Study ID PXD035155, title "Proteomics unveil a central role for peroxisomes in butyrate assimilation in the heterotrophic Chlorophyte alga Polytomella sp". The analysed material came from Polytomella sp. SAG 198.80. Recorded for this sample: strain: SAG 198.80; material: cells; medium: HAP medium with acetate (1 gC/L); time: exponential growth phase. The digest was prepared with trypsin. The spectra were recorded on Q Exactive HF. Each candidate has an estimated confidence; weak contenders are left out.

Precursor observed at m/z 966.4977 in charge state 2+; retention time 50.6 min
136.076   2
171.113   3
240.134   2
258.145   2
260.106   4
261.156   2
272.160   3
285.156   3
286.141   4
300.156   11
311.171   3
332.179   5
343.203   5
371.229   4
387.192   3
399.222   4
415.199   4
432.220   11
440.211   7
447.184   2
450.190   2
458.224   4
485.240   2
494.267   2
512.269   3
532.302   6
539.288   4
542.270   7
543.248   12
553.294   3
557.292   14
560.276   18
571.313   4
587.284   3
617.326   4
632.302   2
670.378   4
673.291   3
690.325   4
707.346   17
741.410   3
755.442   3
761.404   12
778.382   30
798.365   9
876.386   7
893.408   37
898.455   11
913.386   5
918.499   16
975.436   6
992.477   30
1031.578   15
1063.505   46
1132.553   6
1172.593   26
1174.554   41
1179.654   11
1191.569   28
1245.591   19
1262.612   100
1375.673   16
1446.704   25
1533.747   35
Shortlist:
1. LGEVSAIAQAVDAFQNGNK [99%]
Chemical formula: C83H134N24O29; Precursor mass error: +3.1 ppm; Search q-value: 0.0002; Measured neutral mass: 1930.981 Da; Order not fixed by the main ion series: L1-G2, S5-A6, N16-G17, N18-K19
Explained peaks:
136.076   2 n/a
171.113   3 b2
240.134   2 internal VSA-H2O
258.145   2 internal VSA
260.106   4 n/a
261.156   2 y2
272.160   3 a3
285.156   3 n/a
286.141   4 internal GEV
300.156   11 b3
311.171   3 n/a
332.179   5 n/a
343.203   5 n/a
371.229   4 a4
387.192   3 n/a
399.222   4 b4
415.199   4 y4-NH3
432.220   11 y4
440.211   7 n/a
447.184   2 n/a
450.190   2 n/a
458.224   4 n/a
485.240   2 n/a
494.267   2 n/a
512.269   3 n/a
532.302   6 n/a
539.288   4 b6-H2O
542.270   7 n/a
543.248   12 y5-NH3
553.294   3 n/a
557.292   14 b6
560.276   18 y5
571.313   4 n/a
587.284   3 y11-H2O++
617.326   4 n/a
632.302   2 n/a
670.378   4 b7
673.291   3 n/a
690.325   4 y6-NH3
707.346   17 y6
741.410   3 b8
755.442   3 n/a
761.404   12 n/a
778.382   30 y7
798.365   9 n/a
876.386   7 y8-NH3
893.408   37 y8
898.455   11 n/a
913.386   5 n/a
918.499   16 n/a
975.436   6 y9-NH3
992.477   30 y9
1031.578   15 n/a
1063.505   46 y10
1132.553   6 n/a
1172.593   26 n/a
1174.554   41 y11-NH3
1179.654   11 n/a
1191.569   28 y11
1245.591   19 y12-NH3
1262.612   100 y12
1375.673   16 y13
1446.704   25 n/a
1533.747   35 y15